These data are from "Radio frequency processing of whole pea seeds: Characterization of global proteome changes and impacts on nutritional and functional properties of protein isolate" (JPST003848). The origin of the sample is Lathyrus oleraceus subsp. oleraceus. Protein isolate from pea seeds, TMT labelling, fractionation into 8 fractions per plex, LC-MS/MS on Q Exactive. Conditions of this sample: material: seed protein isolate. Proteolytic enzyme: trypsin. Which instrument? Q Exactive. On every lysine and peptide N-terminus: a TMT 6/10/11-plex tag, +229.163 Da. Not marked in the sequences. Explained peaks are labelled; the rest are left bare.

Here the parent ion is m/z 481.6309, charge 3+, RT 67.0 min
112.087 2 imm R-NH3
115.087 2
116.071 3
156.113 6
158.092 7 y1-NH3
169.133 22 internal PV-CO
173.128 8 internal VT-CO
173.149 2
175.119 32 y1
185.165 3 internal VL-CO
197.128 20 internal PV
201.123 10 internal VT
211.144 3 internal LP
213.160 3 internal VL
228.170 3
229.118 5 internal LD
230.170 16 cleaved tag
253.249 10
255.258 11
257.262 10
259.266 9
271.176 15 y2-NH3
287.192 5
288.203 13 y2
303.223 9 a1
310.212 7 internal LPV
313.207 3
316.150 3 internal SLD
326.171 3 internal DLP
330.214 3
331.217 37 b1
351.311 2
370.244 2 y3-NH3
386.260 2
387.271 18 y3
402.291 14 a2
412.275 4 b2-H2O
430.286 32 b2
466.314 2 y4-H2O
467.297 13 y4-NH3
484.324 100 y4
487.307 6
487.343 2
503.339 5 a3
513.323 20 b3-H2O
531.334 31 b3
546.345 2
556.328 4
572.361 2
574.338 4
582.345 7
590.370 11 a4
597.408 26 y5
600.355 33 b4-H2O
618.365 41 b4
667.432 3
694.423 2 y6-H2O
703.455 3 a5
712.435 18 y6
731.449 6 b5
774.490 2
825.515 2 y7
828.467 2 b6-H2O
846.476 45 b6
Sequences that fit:
* TVTSLDLPVLR, near certain
Modifications: only the fixed ones
Mass error: +0.1 ppm
Measured neutral mass: 1441.871 Da
Order not shown by the fragments: none